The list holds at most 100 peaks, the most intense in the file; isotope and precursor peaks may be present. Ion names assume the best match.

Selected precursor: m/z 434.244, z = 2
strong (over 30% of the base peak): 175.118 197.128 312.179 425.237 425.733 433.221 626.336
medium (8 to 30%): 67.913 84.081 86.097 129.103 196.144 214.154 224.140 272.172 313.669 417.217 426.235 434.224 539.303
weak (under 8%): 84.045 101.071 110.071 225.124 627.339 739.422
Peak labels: 84.05 immonium Q-17, 86.10 immonium L/I, 101.07 a1, 110.07 immonium H, 175.12 y1, 214.15 a2, 224.14 b2-18, 225.12 b2-17, 312.18 y2, 313.67 y5^2+, 425.24 p-18^2+, 425.73 p-17^2+, 426.24 p-17^2+ isotope, 539.30 y4, 626.34 y5, 627.34 y5 isotope, 739.42 y6
Leading candidate: QLSNIHR
Certainty: firm
Chemical formula: C36H62N14O11
Calculated mass: 866.4722 Da
Matched intensity: 72%
Backbone bonds with an ion: 5 of 6
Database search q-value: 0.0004
Source protein: RNA binding protein (PP_4720, Q88DU9)
Residues: 94-100
Organism: Pseudomonas putida
Order not fixed by the main ion series: N4-I5

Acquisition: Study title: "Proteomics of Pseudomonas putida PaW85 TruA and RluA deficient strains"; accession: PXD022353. The sample material stems from Pseudomonas putida KT2440. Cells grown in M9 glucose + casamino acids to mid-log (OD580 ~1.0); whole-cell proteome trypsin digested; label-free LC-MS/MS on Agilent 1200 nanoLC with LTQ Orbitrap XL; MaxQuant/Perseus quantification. Conditions of this sample: strain: PaW85 (KT2440 isogenic); material: whole cells; genotype: rluA deletion; medium: M9 glucose + casamino acids; time: mid-log phase. The proteins had been digested by trypsin. Spectra from LTQ Orbitrap XL.